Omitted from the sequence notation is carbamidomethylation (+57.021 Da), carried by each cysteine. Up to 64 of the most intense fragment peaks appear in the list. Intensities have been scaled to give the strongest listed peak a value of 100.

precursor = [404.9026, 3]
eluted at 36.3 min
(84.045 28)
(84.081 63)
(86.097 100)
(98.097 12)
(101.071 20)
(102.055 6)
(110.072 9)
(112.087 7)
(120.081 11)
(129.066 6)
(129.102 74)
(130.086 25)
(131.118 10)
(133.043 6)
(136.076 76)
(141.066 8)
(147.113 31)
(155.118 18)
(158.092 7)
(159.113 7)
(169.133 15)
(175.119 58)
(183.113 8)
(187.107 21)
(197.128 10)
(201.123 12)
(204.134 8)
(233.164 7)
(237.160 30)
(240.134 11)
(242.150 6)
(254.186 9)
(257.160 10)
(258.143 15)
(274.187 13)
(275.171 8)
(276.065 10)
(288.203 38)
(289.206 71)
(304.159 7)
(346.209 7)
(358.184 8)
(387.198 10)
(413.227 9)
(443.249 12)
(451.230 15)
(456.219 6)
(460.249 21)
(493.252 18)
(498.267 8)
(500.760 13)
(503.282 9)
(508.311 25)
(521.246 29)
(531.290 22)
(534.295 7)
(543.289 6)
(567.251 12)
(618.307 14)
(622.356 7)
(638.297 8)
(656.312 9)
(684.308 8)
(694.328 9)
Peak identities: 86.10 Imm-L/I; 129.10 y1-H2O; 84.08 Imm-K-NH3; 147.11 y1; 237.16 b2-NH3; 84.05 Imm-Q-NH3; 130.09 y1-NH3; 101.07 Imm-Q; 258.14 y2-NH3; 618.31 y5; 98.10 a1; 257.16 y2-H2O; 503.28 y4; 254.19 b2; 413.23 b7++; 275.17 y2
Plausible peptides:
1. [+26.0157]-VKVNKDDIQK [75%]

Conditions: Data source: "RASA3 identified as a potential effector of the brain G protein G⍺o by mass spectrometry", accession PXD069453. Organism of origin: Mus musculus. Whole brain lysate pretreated with GDP or GTPγS; anti-Gαo or control IgG crosslinked-bead IP; short SDS-PAGE gel plug, in-gel trypsin digestion; nanoACQUITY UPLC C18, Q Exactive Plus DDA HCD. Recorded for this sample: material: whole brain lysate immunoprecipitate; treatment: control IgG IP; extract: gel plug in-gel tryptic digest. The digestion used trypsin. The spectra were recorded on Q Exactive Plus.